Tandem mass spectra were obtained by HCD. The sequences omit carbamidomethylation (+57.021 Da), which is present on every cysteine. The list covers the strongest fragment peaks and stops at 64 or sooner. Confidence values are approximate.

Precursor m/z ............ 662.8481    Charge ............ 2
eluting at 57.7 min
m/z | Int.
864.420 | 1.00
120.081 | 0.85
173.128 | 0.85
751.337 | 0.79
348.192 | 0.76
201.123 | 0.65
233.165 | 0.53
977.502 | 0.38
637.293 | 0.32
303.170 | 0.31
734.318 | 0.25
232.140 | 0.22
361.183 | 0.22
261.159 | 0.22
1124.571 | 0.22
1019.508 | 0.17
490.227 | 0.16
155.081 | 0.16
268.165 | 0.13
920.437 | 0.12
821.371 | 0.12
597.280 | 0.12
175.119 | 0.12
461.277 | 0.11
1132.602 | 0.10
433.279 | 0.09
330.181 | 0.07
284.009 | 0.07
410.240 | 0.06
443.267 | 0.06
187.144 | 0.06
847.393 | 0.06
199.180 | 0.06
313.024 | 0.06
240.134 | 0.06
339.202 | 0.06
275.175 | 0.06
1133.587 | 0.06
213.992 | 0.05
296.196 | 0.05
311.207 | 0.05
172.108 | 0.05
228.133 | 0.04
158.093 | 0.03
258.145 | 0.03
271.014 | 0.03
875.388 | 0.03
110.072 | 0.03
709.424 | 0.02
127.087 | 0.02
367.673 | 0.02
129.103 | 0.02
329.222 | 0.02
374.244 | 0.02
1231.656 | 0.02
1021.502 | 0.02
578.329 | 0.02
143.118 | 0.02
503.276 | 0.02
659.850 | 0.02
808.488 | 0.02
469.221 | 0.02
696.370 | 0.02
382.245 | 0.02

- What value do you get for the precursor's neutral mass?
  The value is 1323.682 Da, the product of (m/z − 1.00728) and 2.

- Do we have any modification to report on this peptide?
  None to report.

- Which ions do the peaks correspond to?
  y7 864.420, immonium F 120.081, a2 173.128, y6 751.337, b3 348.192, b2 201.123, internal-LF-CO 233.165, y8 977.502, y5 637.293, y2 232.140, y3 361.183, internal-LF 261.159, y9 1124.571, y4 490.227, y1 175.119, b4 461.277, a4 433.279, b3-H2O 330.181, b4-H2O 443.267, y7-NH3 847.393, internal-IN 228.133, y1-NH3 158.093, internal-LFI 374.244

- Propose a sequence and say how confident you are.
  SLFIINFEEGR
P(correct): 99%
Lower-ranked matches: none